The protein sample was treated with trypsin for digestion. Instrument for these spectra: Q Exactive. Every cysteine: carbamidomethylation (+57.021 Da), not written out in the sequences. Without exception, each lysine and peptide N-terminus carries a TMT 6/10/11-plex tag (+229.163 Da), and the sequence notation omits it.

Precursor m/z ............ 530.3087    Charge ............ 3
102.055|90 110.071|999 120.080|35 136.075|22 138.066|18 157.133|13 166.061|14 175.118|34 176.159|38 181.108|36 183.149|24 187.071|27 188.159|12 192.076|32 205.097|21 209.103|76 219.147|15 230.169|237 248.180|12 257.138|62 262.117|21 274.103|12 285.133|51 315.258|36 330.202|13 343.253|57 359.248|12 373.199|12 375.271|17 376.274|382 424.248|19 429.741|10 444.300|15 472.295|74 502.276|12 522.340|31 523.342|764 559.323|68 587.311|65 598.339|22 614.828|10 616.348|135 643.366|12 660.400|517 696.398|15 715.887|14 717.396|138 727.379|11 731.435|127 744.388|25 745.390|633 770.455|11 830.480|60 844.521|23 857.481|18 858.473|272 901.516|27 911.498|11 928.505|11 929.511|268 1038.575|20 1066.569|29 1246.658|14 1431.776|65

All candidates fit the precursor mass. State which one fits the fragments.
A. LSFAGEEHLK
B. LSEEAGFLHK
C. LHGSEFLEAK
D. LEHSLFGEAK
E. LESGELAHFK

The answer is E. Ion types: b and y; matched: 3 for A, 4 for B, 3 for C, 6 for D and 14 for E.

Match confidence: high
Peaks accounted for:
102.055  imm E
110.071  imm H
120.080  imm F
181.108  int. AH-CO
187.071  int. GE
209.103  int. AH
230.169  intact tag
257.138  int. HF-CO
274.103  int. ESG
285.133  int. HF
315.258  a(1)
343.253  b(1)
359.248  y(1)-NH3
376.274  y(1)
444.300  a(2)
472.295  b(2)
523.342  y(2)
559.323  b(3)
598.339  b(4)-H2O
614.828  y(9)-H2O++
616.348  b(4)
660.400  y(3)
717.396  a(5)
727.379  b(5)-H2O
731.435  y(4)
745.390  b(5)
830.480  a(6)
844.521  y(5)
858.473  b(6)
901.516  a(7)
911.498  b(7)-H2O
929.511  b(7)
1038.575  a(8)
1066.569  b(8)
1246.658  y(9)